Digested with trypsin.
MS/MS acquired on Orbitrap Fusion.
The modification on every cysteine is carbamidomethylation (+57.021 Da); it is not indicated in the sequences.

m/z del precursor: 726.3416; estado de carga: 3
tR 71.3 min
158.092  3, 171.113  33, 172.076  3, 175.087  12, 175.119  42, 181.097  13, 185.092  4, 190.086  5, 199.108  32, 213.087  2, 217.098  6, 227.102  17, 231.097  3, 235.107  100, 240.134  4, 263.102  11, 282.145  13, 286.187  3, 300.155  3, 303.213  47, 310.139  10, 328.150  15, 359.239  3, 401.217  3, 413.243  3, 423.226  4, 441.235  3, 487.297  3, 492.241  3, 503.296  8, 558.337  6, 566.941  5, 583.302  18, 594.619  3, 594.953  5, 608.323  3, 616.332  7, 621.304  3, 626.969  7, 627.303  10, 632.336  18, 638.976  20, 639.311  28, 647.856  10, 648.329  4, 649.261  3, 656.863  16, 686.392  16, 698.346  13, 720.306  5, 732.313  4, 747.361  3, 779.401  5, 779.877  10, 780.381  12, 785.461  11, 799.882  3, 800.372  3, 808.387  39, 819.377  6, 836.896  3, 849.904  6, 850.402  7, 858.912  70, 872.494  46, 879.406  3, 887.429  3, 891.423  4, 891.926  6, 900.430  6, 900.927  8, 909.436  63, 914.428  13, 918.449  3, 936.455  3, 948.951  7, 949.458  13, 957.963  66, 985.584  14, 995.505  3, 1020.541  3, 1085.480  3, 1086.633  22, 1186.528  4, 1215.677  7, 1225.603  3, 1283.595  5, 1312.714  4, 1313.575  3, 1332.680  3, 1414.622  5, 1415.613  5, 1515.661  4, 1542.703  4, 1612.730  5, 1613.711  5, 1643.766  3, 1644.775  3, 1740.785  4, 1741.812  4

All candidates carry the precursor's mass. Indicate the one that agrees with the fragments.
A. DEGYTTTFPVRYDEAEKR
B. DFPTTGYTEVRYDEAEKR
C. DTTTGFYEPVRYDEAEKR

B = DFPTTGYTEVRYDEAEKR.

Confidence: 99%
Peaks accounted for:
y(1)-NH3	158.09
internal-PT-CO	171.11
y(1)	175.12
internal-PT-H2O	181.10
internal-PT	199.11
internal-TE-H2O	213.09
internal-TE	231.10
a(2)	235.11
b(2)	263.10
internal-PTT-H2O	282.15
y(2)-NH3	286.19
internal-PTT	300.16
y(2)	303.21
y(4)	503.30
y(9)++	583.30
y(5)	632.34
y(16)+++	638.98
y(10)-NH3++	639.31
y(11)++	698.35
y(6)	747.36
y(12)++	779.88
y(12)++ M+1	780.38
y(13)-NH3++	799.88
y(13)++	808.39
y(14)-H2O++	849.90
y(14)-NH3++	850.40
y(14)++	858.91
y(15)-H2O++	900.43
y(15)-NH3++	900.93
y(15)++	909.44
y(16)-H2O++	948.95
y(16)-NH3++	949.46
y(16)++	957.96